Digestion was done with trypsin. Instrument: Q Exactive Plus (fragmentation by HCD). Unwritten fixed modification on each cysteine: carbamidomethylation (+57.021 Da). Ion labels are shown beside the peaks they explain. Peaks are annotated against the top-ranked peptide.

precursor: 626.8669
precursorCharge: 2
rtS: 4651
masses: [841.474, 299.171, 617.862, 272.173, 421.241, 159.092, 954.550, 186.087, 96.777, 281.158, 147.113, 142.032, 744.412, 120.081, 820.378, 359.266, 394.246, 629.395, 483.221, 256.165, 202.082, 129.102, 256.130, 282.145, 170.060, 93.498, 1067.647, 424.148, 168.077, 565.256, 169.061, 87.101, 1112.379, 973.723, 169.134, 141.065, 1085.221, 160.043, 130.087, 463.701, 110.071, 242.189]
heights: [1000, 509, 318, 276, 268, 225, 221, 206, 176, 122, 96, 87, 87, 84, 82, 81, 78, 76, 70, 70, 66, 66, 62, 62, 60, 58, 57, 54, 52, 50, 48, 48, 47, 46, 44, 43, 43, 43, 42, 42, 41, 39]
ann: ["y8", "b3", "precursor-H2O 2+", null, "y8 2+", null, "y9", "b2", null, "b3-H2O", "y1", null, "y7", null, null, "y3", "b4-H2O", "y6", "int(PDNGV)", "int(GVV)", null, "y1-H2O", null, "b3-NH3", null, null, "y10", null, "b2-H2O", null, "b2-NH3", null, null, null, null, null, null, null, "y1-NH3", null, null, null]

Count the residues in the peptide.
Length: 12 residues.

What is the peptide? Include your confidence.
QGILPDNGVVLK
Estimated probability: 99%
Also possible: nothing close